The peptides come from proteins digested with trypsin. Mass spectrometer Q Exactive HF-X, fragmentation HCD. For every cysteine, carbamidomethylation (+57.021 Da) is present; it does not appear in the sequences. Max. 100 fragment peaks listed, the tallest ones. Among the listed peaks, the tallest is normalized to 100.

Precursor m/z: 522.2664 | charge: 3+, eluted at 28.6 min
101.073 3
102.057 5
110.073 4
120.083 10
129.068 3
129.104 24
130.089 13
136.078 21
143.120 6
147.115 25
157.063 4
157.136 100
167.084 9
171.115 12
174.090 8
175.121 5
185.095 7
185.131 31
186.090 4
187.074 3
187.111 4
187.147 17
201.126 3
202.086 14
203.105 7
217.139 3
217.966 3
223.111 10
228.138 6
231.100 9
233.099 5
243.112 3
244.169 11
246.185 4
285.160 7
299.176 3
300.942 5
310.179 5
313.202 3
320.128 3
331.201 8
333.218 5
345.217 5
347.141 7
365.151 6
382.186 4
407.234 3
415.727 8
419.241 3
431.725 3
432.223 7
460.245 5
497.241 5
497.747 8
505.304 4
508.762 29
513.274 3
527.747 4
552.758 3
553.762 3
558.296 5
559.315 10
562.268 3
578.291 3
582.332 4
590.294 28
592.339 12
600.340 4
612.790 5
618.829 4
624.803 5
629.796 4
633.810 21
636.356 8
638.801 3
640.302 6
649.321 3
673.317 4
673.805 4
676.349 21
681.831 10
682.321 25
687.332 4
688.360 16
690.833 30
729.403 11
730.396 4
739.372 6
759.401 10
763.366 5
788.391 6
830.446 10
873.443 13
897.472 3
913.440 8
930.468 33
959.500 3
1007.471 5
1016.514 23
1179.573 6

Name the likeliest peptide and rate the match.
ALNSYGETHSTASVK (confident, 99%)

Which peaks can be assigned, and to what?
mz,ion
102.057,imm. E
110.073,imm. H
129.104,y1-H2O+
130.089,y1-NH3+
136.078,imm. Y
147.115,y1+
157.136,a2+
174.090,int(NS-CO)
185.131,b2+
187.074,int(GE)
187.111,int(SV)
202.086,int(NS)
203.105,int(ET-CO)
228.138,int(LN)
231.100,int(ET)
246.185,y2+
299.176,b3+
333.218,y3+
347.141,int(NSY-H2O)
365.151,int(NSY)
415.727,y8++
505.304,y5+
508.762,y10++
590.294,y11++
592.339,y6+
624.803,y12-H2O++
633.810,y12++
681.831,y13-H2O++
682.321,y13-NH3++
690.833,y13++
729.403,y7+
830.446,y8+
959.500,y9+
1016.514,y10+
1179.573,y11+
Another precursor seems to contribute: IGNAEVESPK (2+), giving b2+ 171.115, y2+ 244.169, b3+ 285.160, y3+ 331.201, y4+ 460.245, y5+ 559.315, y6+ 688.360, y7+ 759.401, y8+ 873.443, y9+ 930.468